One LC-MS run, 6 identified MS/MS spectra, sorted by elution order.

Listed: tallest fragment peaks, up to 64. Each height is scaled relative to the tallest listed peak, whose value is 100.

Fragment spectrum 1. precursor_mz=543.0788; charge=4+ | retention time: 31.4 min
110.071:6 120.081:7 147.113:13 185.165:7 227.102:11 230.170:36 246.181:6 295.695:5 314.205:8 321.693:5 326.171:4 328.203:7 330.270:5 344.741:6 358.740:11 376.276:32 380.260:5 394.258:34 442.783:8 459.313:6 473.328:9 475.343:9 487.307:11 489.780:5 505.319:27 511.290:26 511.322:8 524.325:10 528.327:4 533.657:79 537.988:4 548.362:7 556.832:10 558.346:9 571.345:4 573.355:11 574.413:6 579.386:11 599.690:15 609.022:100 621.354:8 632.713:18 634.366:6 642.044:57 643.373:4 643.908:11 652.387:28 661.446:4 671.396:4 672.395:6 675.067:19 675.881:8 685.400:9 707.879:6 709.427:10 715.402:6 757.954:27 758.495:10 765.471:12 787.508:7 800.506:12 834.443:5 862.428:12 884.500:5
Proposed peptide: K[TMT6plex]EAPPMEK[TMT6plex]PEVVK[TMT6plex]
Reliability: probable, 85%
Next best: [TMT6plex]-KEAPPMEK[TMT6plex]PEVVK[TMT6plex] (unlikely, 10%)
Modifications: a TMT 6/10/11-plex tag on K1, a TMT 6/10/11-plex tag on K8 and a TMT 6/10/11-plex tag on K13; Mass error: +0.6 ppm; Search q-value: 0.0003
Peak labels (best match):
tag ion: 230.170
y1: 376.276
y9++: 757.954
y5: 800.506
y6++: 579.386
y7++: 643.908
b2: 487.307
y8++: 709.427
b3: 558.346
y2: 475.343
b8++: 685.400
b4++: 328.203
y3: 574.413
a2: 459.313
a1: 330.270
y10+++: 537.988

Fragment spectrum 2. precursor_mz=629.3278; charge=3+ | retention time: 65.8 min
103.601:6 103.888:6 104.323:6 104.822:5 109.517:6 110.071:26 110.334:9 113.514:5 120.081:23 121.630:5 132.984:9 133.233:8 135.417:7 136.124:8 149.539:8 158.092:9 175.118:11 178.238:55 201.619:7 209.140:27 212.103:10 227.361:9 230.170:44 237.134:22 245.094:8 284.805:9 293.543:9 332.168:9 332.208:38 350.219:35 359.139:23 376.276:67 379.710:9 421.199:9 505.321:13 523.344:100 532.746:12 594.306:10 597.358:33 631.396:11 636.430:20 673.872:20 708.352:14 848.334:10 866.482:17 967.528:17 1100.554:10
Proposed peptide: HVIPM[Oxidation]NPNTDDLFK[TMT6plex]
Reliability: probable, 95%
Next best: none close
Modifications: oxidation on M5 and a TMT 6/10/11-plex tag on K14; Mass error: +0.5 ppm; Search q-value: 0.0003; Protein's organism: Felis catus
Peak labels:
y2: 523.344
y1: 376.276
tag ion: 230.170
b3-H2O: 332.208
b3: 350.219
a2: 209.140
imm. H: 110.071
imm. F: 120.081
internal-PM[Oxidation]N: 359.139
b2: 237.134
y3: 636.430
y5: 866.482
y6: 967.528
b6: 708.352
internal-NP: 212.103
b5: 594.306
internal-PM[Oxidation]: 245.094

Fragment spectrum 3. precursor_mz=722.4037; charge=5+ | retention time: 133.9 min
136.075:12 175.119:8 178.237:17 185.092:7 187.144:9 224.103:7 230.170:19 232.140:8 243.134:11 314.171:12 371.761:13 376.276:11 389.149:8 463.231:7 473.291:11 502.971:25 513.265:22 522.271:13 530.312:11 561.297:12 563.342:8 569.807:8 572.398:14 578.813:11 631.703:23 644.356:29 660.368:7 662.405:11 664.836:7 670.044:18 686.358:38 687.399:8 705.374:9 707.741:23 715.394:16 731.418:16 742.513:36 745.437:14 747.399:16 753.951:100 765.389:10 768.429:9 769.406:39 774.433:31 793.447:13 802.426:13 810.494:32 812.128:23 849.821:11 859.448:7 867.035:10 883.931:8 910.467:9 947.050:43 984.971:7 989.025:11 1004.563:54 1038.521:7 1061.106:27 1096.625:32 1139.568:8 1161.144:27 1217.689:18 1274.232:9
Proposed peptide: K[TMT6plex]DGNASGTTLLEALDC[Carbamidomethyl]ILPPTRPTDK[TMT6plex]PLR
Reliability: confident, 99%
Next best: none close
Modifications: a TMT 6/10/11-plex tag on K1, carbamidomethylation on C16 and a TMT 6/10/11-plex tag on K26; Mass error: +0.3 ppm; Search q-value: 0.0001; Protein's organism: Felis catus
Peak labels:
y11++: 753.951
y15++: 1004.563
y14++: 947.050
y4: 742.513
y12++: 810.494
y17++: 1096.625
y18+++: 774.433
b4: 644.356
y16++: 1061.106
y18++: 1161.144
y11+++: 502.971
y14+++: 631.703
y16+++: 707.741
y19+++: 812.128
tag ion: 230.170
y19++: 1217.689
y15+++: 670.044
y17+++: 731.418
b5: 715.394
y11-NH3++: 745.437
y4++: 371.761
b6: 802.426
b9-H2O++: 522.271
b4-NH3++: 314.171
b2: 473.291
b3: 530.312
b10-H2O++: 578.813
y20+++: 849.821
internal-LE: 243.134
y13++: 867.035
y20++: 1274.232
y1: 175.119
a5: 687.399
internal-LDC[Carbamidomethyl]: 389.149
b7: 859.448

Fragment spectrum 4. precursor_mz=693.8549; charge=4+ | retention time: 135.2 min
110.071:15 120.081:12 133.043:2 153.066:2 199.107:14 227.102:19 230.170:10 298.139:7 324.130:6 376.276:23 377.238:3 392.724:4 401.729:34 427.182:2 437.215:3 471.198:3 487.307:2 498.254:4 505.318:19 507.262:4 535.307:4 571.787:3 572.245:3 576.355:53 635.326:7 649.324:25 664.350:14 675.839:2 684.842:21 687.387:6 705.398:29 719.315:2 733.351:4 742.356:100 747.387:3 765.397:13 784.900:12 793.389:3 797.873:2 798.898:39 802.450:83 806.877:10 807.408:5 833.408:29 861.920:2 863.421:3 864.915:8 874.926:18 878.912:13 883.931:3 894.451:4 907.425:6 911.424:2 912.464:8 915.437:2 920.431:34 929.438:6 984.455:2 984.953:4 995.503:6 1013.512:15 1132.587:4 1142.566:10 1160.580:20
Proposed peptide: [TMT6plex]-FSAETFTFHADLC[Carbamidomethyl]TLPEAEK[TMT6plex]
Reliability: confident, 99%
Next best: none close
Modifications: a TMT 6/10/11-plex tag on the N-terminus, carbamidomethylation on C13 and a TMT 6/10/11-plex tag on K20; Mass error: +0.8 ppm; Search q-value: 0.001; Protein's organism: Felis catus
Peak labels:
b11++: 742.356
y5: 802.450
y3: 576.355
b12++: 798.898
y5++: 401.729
b14-H2O++: 920.431
y4: 705.398
b9++: 649.324
y1: 376.276
b10++: 684.842
b8: 1160.580
y2: 505.318
internal-PE: 227.102
b7: 1013.512
imm. H: 110.071
b4: 664.350
internal-PE-CO: 199.107
b5: 765.397
b13++: 878.912
imm. F: 120.081
tag ion: 230.170
b8-H2O: 1142.566
b6: 912.464
internal-PEA: 298.139
b7-H2O: 995.503
internal-HAD: 324.130
b14++: 929.438
y4-H2O: 687.387
y5-H2O++: 392.724
b11-H2O++: 733.351
b3: 535.307
a8: 1132.587
b6-H2O: 894.451
internal-HADL: 437.215
b1: 377.238
internal-FHAD: 471.198
b5-H2O: 747.387
internal-PEAE: 427.182
y2-H2O: 487.307
b10-H2O++: 675.839
imm. C(cam): 133.043

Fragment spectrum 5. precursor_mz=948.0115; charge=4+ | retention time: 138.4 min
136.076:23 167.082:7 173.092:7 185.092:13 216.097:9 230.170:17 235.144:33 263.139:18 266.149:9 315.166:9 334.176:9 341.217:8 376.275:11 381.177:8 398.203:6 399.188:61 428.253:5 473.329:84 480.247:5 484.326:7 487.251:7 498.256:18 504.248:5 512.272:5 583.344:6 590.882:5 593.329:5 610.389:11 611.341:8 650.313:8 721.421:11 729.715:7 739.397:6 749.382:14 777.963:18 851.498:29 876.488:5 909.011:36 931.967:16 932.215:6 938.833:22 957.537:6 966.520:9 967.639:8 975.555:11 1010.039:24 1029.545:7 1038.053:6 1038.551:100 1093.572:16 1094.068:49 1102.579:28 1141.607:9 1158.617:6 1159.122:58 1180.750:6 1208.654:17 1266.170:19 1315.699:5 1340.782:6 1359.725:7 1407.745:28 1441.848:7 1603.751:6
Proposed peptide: YVATSQVLLPSVDVLQGSDDFLTC[Carbamidomethyl]NVK[TMT6plex]HPK[TMT6plex]
Reliability: confident, 99%
Next best: none close
Modifications: carbamidomethylation on C24, a TMT 6/10/11-plex tag on K27 and a TMT 6/10/11-plex tag on K30; Mass error: -1.5 ppm; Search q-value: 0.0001; Protein's organism: Felis catus
Peak labels:
y14++: 1038.551
y2: 473.329
internal-PSVD: 399.188
y16++: 1159.122
y15-NH3++: 1094.068
y11++: 909.011
a2: 235.144
y10++: 851.498
y21++: 1407.745
y15++: 1102.579
y13++: 1010.039
imm. Y: 136.076
y21+++: 938.833
y18++: 1266.170
y9++: 777.963
b2: 263.139
internal-PSVDV: 498.256
y17++: 1208.654
tag ion: 230.170
y15-H2O++: 1093.572
b7: 749.382
internal-PS: 185.092
y3: 610.389
y8++: 721.421
b9: 975.555
y1: 376.275
y12++: 966.520
internal-SQV: 315.166
internal-SQ: 216.097
b3: 334.176
internal-PSVDVL: 611.341
internal-QVL: 341.217
b6: 650.313
y4: 967.639
internal-PS-H2O: 167.082
internal-AT: 173.092
y14-H2O++: 1029.545
y4++: 484.326
b9-H2O: 957.537
y6: 1180.750
y7: 1340.782
internal-SQVL: 428.253
y6++: 590.882
y19++: 1315.699
b5-H2O: 504.248

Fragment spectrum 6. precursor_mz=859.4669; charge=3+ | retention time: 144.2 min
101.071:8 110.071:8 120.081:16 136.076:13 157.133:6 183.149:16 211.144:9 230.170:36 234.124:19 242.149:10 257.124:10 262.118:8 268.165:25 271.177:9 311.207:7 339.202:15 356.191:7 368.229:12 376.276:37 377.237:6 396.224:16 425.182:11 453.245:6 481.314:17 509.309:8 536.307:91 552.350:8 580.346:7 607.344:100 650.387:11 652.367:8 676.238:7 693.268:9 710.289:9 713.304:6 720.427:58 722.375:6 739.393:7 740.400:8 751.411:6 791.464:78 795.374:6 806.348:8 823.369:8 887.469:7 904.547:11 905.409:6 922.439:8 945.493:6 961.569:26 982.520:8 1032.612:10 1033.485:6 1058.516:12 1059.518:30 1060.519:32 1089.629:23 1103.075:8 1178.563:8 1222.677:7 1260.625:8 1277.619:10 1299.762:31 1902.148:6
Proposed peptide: NFYGGNGIVGAQVPLGAGIALAC[Carbamidomethyl]K[TMT6plex]
Reliability: confident, 99%
Next best: none close
Modifications: carbamidomethylation on C23 and a TMT 6/10/11-plex tag on K24; Mass error: +0.2 ppm; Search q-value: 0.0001; Protein's organism: Felis catus
Peak labels:
y3: 607.344
y2: 536.307
y5: 791.464
y4: 720.427
y1: 376.276
tag ion: 230.170
y11: 1299.762
y7: 961.569
internal-PLG: 268.165
y9: 1089.629
a2: 234.124
internal-PL-CO: 183.149
internal-AQVP: 396.224
imm. F: 120.081
internal-PLGA: 339.202
imm. Y: 136.076
y11++: 650.387
b3: 425.182
y6: 904.547
b13: 1277.619
internal-GAQ: 257.124
internal-LGA: 242.149
y8: 1032.612
internal-PL: 211.144
b7-NH3: 693.268
b7: 710.289
b2: 262.118
imm. Q: 101.071
internal-PLGAGI: 509.309
b9: 922.439
b8: 823.369
b12: 1178.563
b8-NH3: 806.348
internal-VGAQ: 356.191
a8: 795.374
b9-NH3: 905.409

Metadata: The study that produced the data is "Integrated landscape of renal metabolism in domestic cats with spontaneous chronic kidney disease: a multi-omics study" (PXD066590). The biological material was derived from Felis catus. Conditions of this sample: material: kidney medulla. Digestion was done with trypsin. The experiment used Orbitrap Fusion Lumos as its mass spectrometer.